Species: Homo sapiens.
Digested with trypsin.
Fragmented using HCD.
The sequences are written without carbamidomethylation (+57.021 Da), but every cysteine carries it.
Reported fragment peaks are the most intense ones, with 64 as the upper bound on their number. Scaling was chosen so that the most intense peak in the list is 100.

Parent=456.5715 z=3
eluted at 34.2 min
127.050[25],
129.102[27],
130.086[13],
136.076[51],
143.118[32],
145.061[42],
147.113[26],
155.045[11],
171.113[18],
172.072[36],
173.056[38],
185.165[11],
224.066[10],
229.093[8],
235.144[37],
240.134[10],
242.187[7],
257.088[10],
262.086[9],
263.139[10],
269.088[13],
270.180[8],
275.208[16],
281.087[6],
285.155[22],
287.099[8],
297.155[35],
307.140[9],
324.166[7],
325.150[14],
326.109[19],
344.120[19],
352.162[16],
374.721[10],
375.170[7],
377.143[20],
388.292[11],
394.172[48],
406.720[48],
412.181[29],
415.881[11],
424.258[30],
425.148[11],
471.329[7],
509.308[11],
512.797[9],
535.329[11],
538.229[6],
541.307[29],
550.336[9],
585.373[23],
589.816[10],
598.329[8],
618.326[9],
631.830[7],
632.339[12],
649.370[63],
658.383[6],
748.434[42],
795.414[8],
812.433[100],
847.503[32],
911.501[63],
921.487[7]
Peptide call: DGNGIVYNM[+15.9949]LKK - 99%
PTMs: oxidation on M9
Chemical formula: C59H98N16O19S
Intensity explained: 76%
Cleavages seen: 10 of 11
Neutral mass: 1366.693 Da
Stretches of unproven order: D1-G2
Ions assigned:
  129.102 y1-H2O+
  130.086 y1-NH3+
  136.076 immonium Y
  143.118 GI-CO internal
  145.061 a2+
  147.113 y1+
  155.045 b2-H2O+
  171.113 GI internal
  172.072 GN internal
  173.056 b2+
  229.093 GNG internal
  235.144 VY-CO internal
  242.187 LK internal
  262.086 NM[+15.9949] internal
  263.139 VY internal
  269.088 b3-H2O+
  270.180 GIV internal
  275.208 y2+
  285.155 NGI internal
  287.099 b3+
  326.109 b4-H2O+
  344.120 b4+
  374.721 y6-CH4SO++
  375.170 NM[+15.9949]L internal
  388.292 y3+
  406.720 y6++
  425.148 YNM[+15.9949] internal
  471.329 y4-CH4SO+
  509.308 y9-CH4SO++
  512.797 y8++
  535.329 y4+
  538.229 YNM[+15.9949]L internal
  541.307 y9++
  585.373 y5-CH4SO+
  589.816 y10-NH3++
  598.329 y10++
  618.326 y11-NH3++
  632.339 y5-NH3+
  649.370 y5+
  748.434 y6-CH4SO+
  795.414 y6-NH3+
  812.433 y6+
  847.503 y7-CH4SO+
  911.501 y7+